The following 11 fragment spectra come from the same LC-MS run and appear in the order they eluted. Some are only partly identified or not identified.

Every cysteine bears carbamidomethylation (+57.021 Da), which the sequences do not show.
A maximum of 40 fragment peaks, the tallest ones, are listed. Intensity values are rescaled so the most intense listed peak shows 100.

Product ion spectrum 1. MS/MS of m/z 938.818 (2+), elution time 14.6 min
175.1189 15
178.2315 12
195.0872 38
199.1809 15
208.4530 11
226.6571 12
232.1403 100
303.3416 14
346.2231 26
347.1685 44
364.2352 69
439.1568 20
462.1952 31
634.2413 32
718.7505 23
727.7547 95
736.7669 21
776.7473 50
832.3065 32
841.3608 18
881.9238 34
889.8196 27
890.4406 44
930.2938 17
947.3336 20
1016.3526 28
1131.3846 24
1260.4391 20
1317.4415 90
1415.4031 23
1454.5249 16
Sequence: LIHGEDS[Phospho]DS[Phospho]EGDDDGR
How sure: 0.99
Modifications: phosphorylation on S7 and phosphorylation on S9; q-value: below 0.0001; From protein: (E3-independent) E2 ubiquitin-conjugating enzyme UBE2O (Ube2o, Q6ZPJ3); Protein positions: 76-91
Peak labels: {"175.12": "y1", "232.14": "y2", "347.17": "y3", "462.20": "y4", "634.24": "y6", "930.29": "y8", "364.24": "b3", "832.31": "y8-H3PO4", "776.75": "y14-H3PO4^2", "346.22": "b3-H2O", "199.18": "a2", "889.82": "p-H3PO4^2", "195.09": "internal HG", "439.16": "internal HGED"}

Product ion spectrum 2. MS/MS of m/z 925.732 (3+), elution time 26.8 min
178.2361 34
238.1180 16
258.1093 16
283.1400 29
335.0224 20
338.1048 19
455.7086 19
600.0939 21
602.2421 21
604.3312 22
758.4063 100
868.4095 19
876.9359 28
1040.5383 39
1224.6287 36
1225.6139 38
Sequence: none found

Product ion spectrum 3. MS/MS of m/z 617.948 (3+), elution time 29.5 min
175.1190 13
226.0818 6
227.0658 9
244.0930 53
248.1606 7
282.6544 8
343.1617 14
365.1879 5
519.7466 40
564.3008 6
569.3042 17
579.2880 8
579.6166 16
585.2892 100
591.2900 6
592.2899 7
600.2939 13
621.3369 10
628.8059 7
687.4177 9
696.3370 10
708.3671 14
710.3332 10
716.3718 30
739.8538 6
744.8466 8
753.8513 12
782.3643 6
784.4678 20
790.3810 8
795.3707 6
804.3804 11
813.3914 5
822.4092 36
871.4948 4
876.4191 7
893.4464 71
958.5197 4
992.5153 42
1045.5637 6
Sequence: RDVYLS[Phospho]PRDDGYSTK
How sure: 0.90
Modifications: phosphorylation on S6; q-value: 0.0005
Peak labels: {"248.16": "y2", "519.75": "y9^2", "716.37": "b6-H3PO4", "600.29": "b10-H3PO4^2", "628.81": "b11-H3PO4^2", "710.33": "b12-H3PO4^2", "753.85": "b13-H3PO4^2", "804.38": "b14-H3PO4^2", "585.29": "p-H3PO4^3"}
Probable second peptide in the scan: DQVANSAFVER (2+, m/z 618.30): y1 175.12, b2 244.09, b3 343.16, y5 621.34, y6 708.37, y7 822.41, y8 893.45, y9 992.52

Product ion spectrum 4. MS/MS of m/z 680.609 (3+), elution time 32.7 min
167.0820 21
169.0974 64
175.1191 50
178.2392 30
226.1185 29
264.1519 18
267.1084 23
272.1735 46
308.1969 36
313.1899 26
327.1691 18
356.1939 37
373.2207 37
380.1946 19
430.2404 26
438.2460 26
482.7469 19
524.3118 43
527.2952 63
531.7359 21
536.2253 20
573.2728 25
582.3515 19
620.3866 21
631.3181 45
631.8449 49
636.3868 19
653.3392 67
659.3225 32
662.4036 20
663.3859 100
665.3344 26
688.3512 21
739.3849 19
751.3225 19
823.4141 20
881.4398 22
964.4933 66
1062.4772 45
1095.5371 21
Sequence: EIHDVAGDGDS[Phospho]LGS[Phospho]PGPTR
How sure: 0.90
Modifications: phosphorylation on S11 and phosphorylation on S14; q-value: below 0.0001; From protein: Centrosomal protein of 170 kDa protein B (Cep170b, Q80U49); Protein positions: 1328-1346
Peak labels: {"175.12": "y1", "373.22": "y3", "430.24": "y4", "527.30": "y5", "264.15": "y5^2", "751.32": "y7", "380.19": "b3", "665.33": "b6", "356.19": "y3-NH3", "653.34": "y7-H3PO4", "327.17": "y7-H3PO4^2"}

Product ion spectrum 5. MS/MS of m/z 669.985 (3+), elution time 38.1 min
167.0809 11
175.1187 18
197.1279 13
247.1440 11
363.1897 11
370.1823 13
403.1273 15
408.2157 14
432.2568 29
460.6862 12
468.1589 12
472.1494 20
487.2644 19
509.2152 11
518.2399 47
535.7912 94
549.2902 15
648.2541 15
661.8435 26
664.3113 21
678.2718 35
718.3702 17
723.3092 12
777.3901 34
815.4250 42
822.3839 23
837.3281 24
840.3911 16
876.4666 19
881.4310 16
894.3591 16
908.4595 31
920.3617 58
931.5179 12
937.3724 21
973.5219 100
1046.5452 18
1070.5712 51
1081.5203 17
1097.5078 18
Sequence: SGRS[Phospho]PTGNTPPVIDSVSEK
How sure: 0.80
Alternative assignments: S[Phospho]GRSPTGNTPPVIDSVSEK 0.20
These differ only in where the modification sits.
From protein: Adenomatous polyposis coli protein (Apc, Q61315); Protein positions: 2671-2689
Peak labels, assuming the first: {"363.19": "y3", "549.29": "y5", "664.31": "y6", "777.39": "y7", "876.47": "y8", "973.52": "y9", "487.26": "y9^2", "1070.57": "y10", "535.79": "y10^2", "468.16": "b4", "837.33": "b8", "370.18": "b4-H3PO4", "648.25": "b6-H2O", "840.39": "b9-H3PO4", "920.36": "b9-H2O", "460.69": "b9-H2O^2", "509.22": "b10-H2O^2", "197.13": "internal PV"}

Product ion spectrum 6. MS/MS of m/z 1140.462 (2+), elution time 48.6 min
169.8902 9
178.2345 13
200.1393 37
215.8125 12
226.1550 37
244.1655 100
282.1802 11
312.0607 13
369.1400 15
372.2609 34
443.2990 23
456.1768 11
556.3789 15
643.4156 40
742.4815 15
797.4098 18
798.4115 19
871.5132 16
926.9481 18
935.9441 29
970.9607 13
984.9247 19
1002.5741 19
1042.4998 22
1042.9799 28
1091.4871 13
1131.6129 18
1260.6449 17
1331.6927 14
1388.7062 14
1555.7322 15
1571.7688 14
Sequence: SGS[Phospho]PSDNS[Phospho]GAEEMEVSLAKPK
How sure: 0.65
Alternative assignments: SGS[Phospho]PS[Phospho]DNSGAEEMEVSLAKPK 0.30
These differ only in where the modification sits.
From protein: RAC-alpha serine/threonine-protein kinase (Akt1, P31750); Protein positions: 122-142
Peak labels, assuming the first: {"244.17": "y2", "372.26": "y3", "443.30": "y4", "556.38": "y5", "643.42": "y6", "742.48": "y7", "871.51": "y8", "1002.57": "y9", "1131.61": "y10", "1260.64": "y11", "1331.69": "y12", "1388.71": "y13", "1555.73": "y14", "984.92": "y18^2", "312.06": "b3", "226.16": "y2-H2O", "1571.77": "y15-H3PO4", "935.94": "y18-H3PO4^2", "1091.49": "p-H3PO4^2", "200.14": "internal AK"}

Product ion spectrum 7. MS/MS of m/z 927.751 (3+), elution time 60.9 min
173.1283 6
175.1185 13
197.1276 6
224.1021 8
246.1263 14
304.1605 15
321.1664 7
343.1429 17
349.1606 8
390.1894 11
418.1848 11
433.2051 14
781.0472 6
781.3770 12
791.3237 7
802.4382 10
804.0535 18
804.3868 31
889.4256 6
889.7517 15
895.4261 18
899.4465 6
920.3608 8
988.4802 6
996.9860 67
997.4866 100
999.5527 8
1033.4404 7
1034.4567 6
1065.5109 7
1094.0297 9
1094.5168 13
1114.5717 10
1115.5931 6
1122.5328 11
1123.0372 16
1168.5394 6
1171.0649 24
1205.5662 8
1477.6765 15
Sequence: CLS[Phospho]PGGHPVYRPAYLLENEDEER
How sure: 0.99
Modifications: phosphorylation on S3; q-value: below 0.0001; From protein: FAD synthase (Flad1, Q8R123); Protein positions: 466-488
Peak labels: {"175.12": "y1", "304.16": "y2", "433.21": "y3", "791.32": "y6", "920.36": "y7", "1033.44": "y8", "1477.68": "y12", "996.99": "y16^2", "1065.51": "y17^2", "1094.03": "y18^2", "1122.53": "y19^2", "1171.06": "y20^2", "781.05": "y20^3", "988.48": "y16-NH3^2", "1205.57": "y21-H3PO4^2", "343.14": "b3-H3PO4", "246.13": "a2", "197.13": "internal PV", "349.16": "internal PGGH", "781.38": "y20^3 isotope", "997.49": "y16^2 isotope", "1123.04": "y19^2 isotope"}

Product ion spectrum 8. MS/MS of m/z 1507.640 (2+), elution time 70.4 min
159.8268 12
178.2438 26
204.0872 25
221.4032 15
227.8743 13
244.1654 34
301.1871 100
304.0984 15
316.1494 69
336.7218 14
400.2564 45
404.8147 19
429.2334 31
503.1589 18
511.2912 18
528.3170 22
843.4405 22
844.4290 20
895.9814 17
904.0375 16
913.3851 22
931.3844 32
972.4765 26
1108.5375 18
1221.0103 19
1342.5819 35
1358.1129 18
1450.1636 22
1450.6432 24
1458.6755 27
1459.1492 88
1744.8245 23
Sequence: SDLIEDEELEDTGKGS[Phospho]EDEWEQVGPK
How sure: 0.90
Modifications: phosphorylation on S16; From protein: Ubiquitin carboxyl-terminal hydrolase 10 (Usp10, P52479); Protein positions: 555-580
Peak labels: {"244.17": "y2", "301.19": "y3", "400.26": "y4", "528.32": "y5", "843.44": "y7", "972.48": "y8", "316.15": "b3", "429.23": "b4", "931.38": "b8", "511.29": "y5-NH3", "1342.58": "y12-H3PO4", "913.39": "b8-H2O", "503.16": "internal EDEE"}

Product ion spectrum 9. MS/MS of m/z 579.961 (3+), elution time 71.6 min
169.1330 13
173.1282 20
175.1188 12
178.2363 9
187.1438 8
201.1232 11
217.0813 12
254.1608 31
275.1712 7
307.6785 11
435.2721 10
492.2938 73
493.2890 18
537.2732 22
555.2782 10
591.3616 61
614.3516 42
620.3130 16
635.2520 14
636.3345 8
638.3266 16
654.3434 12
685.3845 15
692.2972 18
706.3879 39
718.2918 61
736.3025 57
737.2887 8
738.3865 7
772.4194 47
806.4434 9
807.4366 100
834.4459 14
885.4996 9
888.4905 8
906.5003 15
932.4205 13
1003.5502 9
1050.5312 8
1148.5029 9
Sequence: SLSS[Phospho]PTVTLSAPLEGAK
How sure: 0.60
Alternative assignments: SLS[Phospho]SPTVTLSAPLEGAK 0.15; SLSSPTVT[Phospho]LSAPLEGAK 0.10; SLSSPT[Phospho]VTLSAPLEGAK 0.10
These differ only in where the modification sits.
From protein: E3 ubiquitin-protein ligase NEDD4-like (Nedd4l, Q8CFI0); Protein positions: 475-491
Peak labels, assuming the first: {"275.17": "y3", "614.35": "y6", "307.68": "y6^2", "685.38": "y7", "772.42": "y8", "885.50": "y9", "201.12": "b2", "555.28": "b6-H3PO4", "654.34": "b7-H3PO4", "173.13": "a2"}

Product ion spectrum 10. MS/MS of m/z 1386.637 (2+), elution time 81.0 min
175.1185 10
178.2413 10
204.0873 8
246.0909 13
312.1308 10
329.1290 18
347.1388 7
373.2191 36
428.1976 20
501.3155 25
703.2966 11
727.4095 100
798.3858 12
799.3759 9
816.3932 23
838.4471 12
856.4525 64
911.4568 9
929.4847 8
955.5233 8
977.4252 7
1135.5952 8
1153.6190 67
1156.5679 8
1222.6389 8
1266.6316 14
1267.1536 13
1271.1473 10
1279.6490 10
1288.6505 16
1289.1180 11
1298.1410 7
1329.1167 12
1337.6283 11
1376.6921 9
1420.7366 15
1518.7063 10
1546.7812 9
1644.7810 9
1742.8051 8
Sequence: NMTVEQLLTGS[Phospho]PTS[Phospho]PTVEPEKPTR
How sure: 0.90
Modifications: phosphorylation on S11 and phosphorylation on S14; From protein: (E3-independent) E2 ubiquitin-conjugating enzyme UBE2O (Ube2o, Q6ZPJ3); Protein positions: 823-846
Peak labels: {"175.12": "y1", "373.22": "y3", "501.32": "y4", "727.41": "y6", "856.45": "y7", "955.52": "y8", "1153.62": "y10", "1518.71": "y13", "246.09": "b2", "347.14": "b3", "816.39": "b7", "929.48": "b8", "838.45": "y7-H2O", "1222.64": "y11-H3PO4", "1420.74": "y13-H3PO4", "1644.78": "y15-H3PO4", "329.13": "b3-H2O", "428.20": "b4-H2O", "798.39": "b7-H2O", "799.38": "b7-NH3", "911.46": "b8-H2O", "1156.57": "b11-H3PO4", "1337.63": "p-H3PO4^2"}

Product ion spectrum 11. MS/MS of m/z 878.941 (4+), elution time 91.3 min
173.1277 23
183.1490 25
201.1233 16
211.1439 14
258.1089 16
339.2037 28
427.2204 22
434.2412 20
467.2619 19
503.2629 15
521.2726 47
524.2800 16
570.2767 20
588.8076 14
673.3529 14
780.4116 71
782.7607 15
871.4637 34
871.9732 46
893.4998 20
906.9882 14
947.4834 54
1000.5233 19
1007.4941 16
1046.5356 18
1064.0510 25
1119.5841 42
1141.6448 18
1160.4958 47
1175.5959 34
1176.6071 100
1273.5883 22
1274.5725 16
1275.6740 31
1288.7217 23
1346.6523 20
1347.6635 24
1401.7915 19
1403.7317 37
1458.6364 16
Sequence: VS[Phospho]PPASPTLDVELGAGEAPLQGAVGPELPLGGSHGR
How sure: 0.55
Alternative assignments: VSPPAS[Phospho]PTLDVELGAGEAPLQGAVGPELPLGGSHGR 0.30
These differ only in where the modification sits.
From protein: E3 ubiquitin-protein ligase SH3RF1 (Sh3rf1, Q69ZI1); Protein positions: 740-775
Peak labels, assuming the first: {"570.28": "y6", "780.41": "y8", "893.50": "y9", "1119.58": "y11", "1176.61": "y12", "588.81": "y12^2", "1275.67": "y13", "1403.73": "y15", "871.46": "y18^2", "906.99": "y19^2", "1064.05": "y23^2", "1273.59": "b12", "503.26": "y10-NH3^2", "434.24": "b5-H3PO4", "521.27": "b6-H3PO4", "947.48": "b10-H3PO4", "1046.54": "b11-H3PO4", "1175.60": "b12-H3PO4", "183.15": "internal PL-CO", "211.14": "internal PL", "258.11": "internal AGE", "339.20": "internal PLQ", "427.22": "internal PTLD", "467.26": "internal PLQGA", "871.97": "y18^2 isotope"}

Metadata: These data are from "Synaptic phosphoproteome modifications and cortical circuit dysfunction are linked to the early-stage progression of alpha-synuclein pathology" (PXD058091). The origin of the sample is Mus musculus. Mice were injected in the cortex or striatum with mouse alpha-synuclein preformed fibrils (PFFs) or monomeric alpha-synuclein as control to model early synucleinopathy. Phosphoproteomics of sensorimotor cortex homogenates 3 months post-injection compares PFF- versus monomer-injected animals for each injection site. Sample details: strain: C57; material: sensorimotor cortex homogenate; treatment: alpha-synuclein preformed fibrils; time: 3 months post-injection; extract: phosphopeptide enrichment (PolyMAC). Peptides were generated by digestion with trypsin. How were the spectra acquired? On Orbitrap Fusion Lumos, using HCD.